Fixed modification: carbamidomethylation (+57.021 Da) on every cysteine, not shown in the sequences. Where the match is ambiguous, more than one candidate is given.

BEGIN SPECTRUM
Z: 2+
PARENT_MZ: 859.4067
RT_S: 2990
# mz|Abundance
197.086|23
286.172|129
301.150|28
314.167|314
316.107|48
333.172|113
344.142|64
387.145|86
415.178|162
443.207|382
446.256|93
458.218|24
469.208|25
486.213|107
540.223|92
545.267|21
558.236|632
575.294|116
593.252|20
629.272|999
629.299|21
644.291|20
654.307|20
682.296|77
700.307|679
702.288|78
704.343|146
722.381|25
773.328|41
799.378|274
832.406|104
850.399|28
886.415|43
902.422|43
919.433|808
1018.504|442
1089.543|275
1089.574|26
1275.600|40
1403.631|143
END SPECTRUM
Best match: [Carbamyl]-TAVENAAVSQEELDAK, probability 0.80; else something else, probability 0.20
Assigned peaks: y8+ (919.433); y9+ (1018.504); y10+ (1089.543); y6+ (704.343); y5+ (575.294); y3+ (333.172); y7+ (832.406); y4+ (446.256); y8-NH3+ (902.422); b9+ (886.415); p-H2O++ (850.399); y10++ (545.267); b6+ (629.299)

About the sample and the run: Proteins were digested with trypsin.